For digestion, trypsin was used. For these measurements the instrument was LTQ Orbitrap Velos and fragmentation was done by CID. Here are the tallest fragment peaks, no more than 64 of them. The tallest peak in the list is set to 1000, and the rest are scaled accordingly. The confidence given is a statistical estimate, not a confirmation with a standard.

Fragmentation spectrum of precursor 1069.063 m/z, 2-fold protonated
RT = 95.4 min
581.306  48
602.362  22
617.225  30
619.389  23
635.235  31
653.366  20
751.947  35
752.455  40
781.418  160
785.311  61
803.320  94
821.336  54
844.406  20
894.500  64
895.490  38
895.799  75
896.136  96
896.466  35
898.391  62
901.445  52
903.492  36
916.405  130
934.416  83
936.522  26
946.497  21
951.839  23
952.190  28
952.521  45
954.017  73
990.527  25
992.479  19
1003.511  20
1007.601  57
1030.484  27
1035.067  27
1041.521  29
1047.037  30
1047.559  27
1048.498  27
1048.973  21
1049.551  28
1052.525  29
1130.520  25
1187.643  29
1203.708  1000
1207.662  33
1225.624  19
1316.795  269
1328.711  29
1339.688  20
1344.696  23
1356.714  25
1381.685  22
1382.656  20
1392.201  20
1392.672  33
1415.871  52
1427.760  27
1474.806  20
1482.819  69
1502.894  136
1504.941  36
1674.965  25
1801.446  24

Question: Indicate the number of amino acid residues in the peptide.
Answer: 19 residues long.

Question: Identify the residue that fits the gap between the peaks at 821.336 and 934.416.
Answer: The interval measures 113.080 and matches leucine or isoleucine (L/I), residue mass 113.084.

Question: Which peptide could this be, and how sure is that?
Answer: {"TQ(deam)TMGDSVIPVLITVYKDR": "98%"}

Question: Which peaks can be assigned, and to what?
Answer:
581.306,y4
602.362,y10²⁺
617.225,b6-H2O
635.235,b6
751.947,y13²⁺
752.455,y13²⁺ M+1
781.418,y6
803.320,b8-H2O
821.336,b8
894.500,y7
903.492,y16²⁺
916.405,b9-H2O
934.416,b9
954.017,y17²⁺
1007.601,y8
1130.520,b11
1203.708,y10
1225.624,b12-H2O
1316.795,y11
1328.711,a13
1339.688,b13-NH3
1356.714,b13
1415.871,y12
1502.894,y13
1674.965,y15

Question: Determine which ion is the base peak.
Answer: m/z 1203.708, ion y10, the last 10 residues (PVLITVYKDR), charge 1+.